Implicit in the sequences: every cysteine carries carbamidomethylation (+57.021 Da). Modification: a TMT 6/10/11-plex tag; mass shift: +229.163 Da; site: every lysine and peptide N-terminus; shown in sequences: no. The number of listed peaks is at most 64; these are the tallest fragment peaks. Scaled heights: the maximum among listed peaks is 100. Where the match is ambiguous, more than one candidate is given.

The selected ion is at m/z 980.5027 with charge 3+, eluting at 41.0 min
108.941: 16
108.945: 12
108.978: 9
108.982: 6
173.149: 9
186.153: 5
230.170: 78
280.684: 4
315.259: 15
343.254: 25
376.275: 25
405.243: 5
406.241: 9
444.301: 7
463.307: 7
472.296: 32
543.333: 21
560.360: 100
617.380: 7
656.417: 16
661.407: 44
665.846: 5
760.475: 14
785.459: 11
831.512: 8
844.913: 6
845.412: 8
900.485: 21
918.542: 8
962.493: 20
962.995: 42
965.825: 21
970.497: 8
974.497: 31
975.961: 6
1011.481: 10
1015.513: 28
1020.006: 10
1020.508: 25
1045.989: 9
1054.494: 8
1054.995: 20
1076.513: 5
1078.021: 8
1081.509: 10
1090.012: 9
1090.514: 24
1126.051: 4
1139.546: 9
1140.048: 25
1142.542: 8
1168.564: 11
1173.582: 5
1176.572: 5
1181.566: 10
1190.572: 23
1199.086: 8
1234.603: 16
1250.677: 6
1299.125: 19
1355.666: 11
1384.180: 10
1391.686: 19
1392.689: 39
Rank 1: LEAIEDDSARETESSSASAVTPSK picked at isotope +1 (90%)
Modified residues: only the fixed ones | Matched intensity: 69% | Bonds covered: 16 of 23 | Protein: Ubiquitin carboxyl-terminal hydrolase (Usp14, Q5U2N2) | Order not fixed by the main ion series: S8-A9, R10-E13, S14-A17
Annotated peaks: whole tag (230.170); y3++ (280.684); a1 (315.259); b1 (343.254); y1 (376.275); a2 (444.301); y2 (463.307); b2 (472.296); b3 (543.333); y3 (560.360); b4 (656.417); y4 (661.407); y5 (760.475); b5 (785.459); y6 (831.512); b13++ (844.913); b13++ iso1 (845.412); b6 (900.485); y7 (918.542); y17++ (962.493); y17++ iso1 (962.995); parent-NH3+++ (974.497); b7 (1015.513); y18++ (1020.006); y18++ iso1 (1020.508); b18-NH3++ (1045.989); b18++ (1054.494); b18++ iso1 (1054.995); b19++ (1090.012); b19++ iso1 (1090.514); b20++ (1139.546); b20++ iso1 (1140.048); b9 (1173.582); b21-NH3++ (1181.566); y11 (1250.677)

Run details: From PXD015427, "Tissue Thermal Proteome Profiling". This sample is of Rattus norvegicus origin. Digest: trypsin. Run on Q Exactive, fragmented with HCD.